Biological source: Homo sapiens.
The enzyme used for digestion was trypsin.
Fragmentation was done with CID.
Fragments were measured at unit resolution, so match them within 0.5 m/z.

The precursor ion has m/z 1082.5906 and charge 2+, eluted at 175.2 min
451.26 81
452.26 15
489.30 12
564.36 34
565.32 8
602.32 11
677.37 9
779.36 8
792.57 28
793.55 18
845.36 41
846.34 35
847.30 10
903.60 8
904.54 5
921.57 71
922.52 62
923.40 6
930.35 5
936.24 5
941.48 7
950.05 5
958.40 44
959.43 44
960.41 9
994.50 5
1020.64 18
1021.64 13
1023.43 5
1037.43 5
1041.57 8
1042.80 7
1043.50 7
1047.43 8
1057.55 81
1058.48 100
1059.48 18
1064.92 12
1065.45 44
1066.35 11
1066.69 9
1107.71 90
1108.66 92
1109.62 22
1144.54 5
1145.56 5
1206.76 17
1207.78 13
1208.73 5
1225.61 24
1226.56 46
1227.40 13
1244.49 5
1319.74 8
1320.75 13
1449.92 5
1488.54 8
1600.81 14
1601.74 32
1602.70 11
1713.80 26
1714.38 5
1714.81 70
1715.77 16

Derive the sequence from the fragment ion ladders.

Given a precursor m/z of 1082.5906 and a charge of 2+, the neutral mass equals 2163.167 Da.

y ions in order from the C-terminus, measured from water plus a proton (19.018):
y1 451.26: +432.24 = K(+304.21)
y2 564.36: +113.10 = L/I
y3 677.37: +113.01 = L/I
y4 792.57: +115.20 = D
y5 921.57: +129.00 = E
y6 1020.64: +99.07 = V
y7 1107.71: +87.07 = S
y8 1206.76: +99.05 = V
y9 1319.74: +112.98 = L/I
Between the last y ion and the whole peptide (MH+): 844.43 = a stretch that the mass alone does not identify

b-ion series, N-terminus onward, starting at 1.007 (a proton):
b? 489.30: +488.29 = a stretch that the mass alone does not identify
b? 602.32: +113.02 = L/I
b? 845.36: +243.04 = a gap, perhaps D + Q, or E + N, or G + W, or R + S
b? 958.40: +113.04 = L/I
b? 1057.55: +99.15 = V
b? 1144.54: +86.99 = S
b? 1600.81: +456.27 = a stretch that the mass alone does not identify
b? 1713.80: +112.99 = L/I
Final b -> MH+ less water: 432.36 = K(+304.21)

Putting the steps together: [488.29]L[243.04]LVSVEDLLK[TMTpro]. This is not a full sequence. L stands for leucine or isoleucine, which have the same mass.

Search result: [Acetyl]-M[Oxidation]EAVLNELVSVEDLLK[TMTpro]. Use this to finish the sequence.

[Acetyl]-M[Oxidation]EAV accounts for the 488.29 gap (calc. 488.194).
NE accounts for the 243.04 gap (calc. 243.086).
Calculated mass 2163.167 Da; observed 2163.167 Da.

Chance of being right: 0.99
Matched peaks:
ion	m/z
y1	451.26
y2	564.36
y3	677.37
y4	792.57
y5	921.57
y6	1020.64
y7	1107.71
y8	1206.76
y9	1319.74
b4	489.30
b5	602.32
b7	845.36
b8	958.40
b9	1057.55
b10	1144.54
b14	1600.81
b15	1713.80
y5-H2O	903.60
b8-NH3	941.48
b11-H2O	1225.61
b11-NH3	1226.56
y1 iso1	452.26
y2 iso1	565.32
y4 iso1	793.55
y6 iso1	1021.64
y8 iso1	1207.78
b11-NH3 iso1	1227.40